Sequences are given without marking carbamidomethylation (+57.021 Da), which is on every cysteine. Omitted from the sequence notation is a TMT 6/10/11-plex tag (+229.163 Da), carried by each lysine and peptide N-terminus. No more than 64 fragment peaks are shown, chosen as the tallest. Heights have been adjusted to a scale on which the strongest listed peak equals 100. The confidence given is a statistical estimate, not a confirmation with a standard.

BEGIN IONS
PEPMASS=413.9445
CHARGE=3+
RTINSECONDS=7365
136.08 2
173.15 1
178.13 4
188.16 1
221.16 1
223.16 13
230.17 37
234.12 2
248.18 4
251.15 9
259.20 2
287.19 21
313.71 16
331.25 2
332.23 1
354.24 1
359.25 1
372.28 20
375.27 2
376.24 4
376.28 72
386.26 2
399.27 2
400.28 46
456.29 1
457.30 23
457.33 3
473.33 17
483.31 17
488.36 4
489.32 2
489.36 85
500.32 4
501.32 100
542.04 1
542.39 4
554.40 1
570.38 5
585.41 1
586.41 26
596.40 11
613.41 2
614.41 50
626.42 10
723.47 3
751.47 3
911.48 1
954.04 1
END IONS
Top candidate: GLTLHLK 0.98
PTMs: only the fixed ones | Molecular formula: C52[13C]8H104N12[15N]2O13 | Calculated monoisotopic mass: 1238.8116 Da | Precursor error: +0.0 ppm | Order taken from the database: none
Assignments: int. LH-CO 223.16, whole tag 230.17, int. LH 251.15, a1 259.20, b1 287.19, y3++ 313.71, y1-NH3 359.25, a2 372.28, b5++ 376.24, y1 376.28, b2 400.28, a3 473.33, b3-H2O 483.31, y2 489.36, b3 501.32, a4 586.41, b4-H2O 596.40, b4 614.41, y3 626.42, a5 723.47, b5 751.47

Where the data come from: Species sampled: Homo sapiens. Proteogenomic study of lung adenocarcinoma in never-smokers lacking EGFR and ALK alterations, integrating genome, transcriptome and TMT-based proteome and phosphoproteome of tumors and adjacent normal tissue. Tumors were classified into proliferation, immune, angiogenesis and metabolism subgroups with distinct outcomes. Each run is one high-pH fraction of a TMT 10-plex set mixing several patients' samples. Sample conditions: material: lung tissue; clinical group: never-smoker lung adenocarcinoma without EGFR or ALK alteration; extract: tryptic peptides, high-pH reversed-phase fraction, global proteome; fraction: 2. Cleaved with trypsin. Spectra were acquired by HCD fragmentation; the instrument was Q Exactive.